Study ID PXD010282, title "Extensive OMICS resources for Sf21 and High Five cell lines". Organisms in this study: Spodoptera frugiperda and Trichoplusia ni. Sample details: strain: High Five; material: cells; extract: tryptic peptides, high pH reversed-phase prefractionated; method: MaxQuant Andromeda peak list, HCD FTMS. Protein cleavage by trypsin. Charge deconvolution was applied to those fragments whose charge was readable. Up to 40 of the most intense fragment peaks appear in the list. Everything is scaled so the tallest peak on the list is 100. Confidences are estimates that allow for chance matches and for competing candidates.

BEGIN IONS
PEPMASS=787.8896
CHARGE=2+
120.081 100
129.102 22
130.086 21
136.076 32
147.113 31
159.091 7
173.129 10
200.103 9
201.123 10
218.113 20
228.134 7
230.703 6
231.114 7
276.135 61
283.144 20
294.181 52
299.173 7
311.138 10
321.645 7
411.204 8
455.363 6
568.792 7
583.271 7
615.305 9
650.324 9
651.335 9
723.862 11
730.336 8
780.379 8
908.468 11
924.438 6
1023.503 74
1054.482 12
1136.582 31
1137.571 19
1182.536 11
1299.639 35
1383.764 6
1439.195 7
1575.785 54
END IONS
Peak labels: 147.113 y1 +K, 294.181 y2 +F, 651.335 y5 +EEV, 780.379 y6 +E, 908.468 y7 +K, 1023.503 y8 +D, 1136.582 y9 +L, 568.792 y9^2+, 1299.639 y10 +Y, 650.324 y10^2+, 723.862 y11^2+ +F, 276.135 b3 +GAF, 924.438 b8, 1182.536 b10 +EE, 129.102 y1-H2O, 130.086 y1-NH3, 283.144 internal-FY-CO, 311.138 internal-FY, 120.081 F immonium, 136.076 Y immonium
Possible sequences:
1. GAFYLDKEEEVFK: near certain, 99%
Formula: C74H107N15O23 | Share of listed intensity explained: 71% | Bonds covered: 10 of 12 | Source protein: Microfibrillar-associated protein 1 (LOC113503395, A0A7E5WK96) | Taxon: Trichoplusia ni | Neutral mass: 1573.765 Da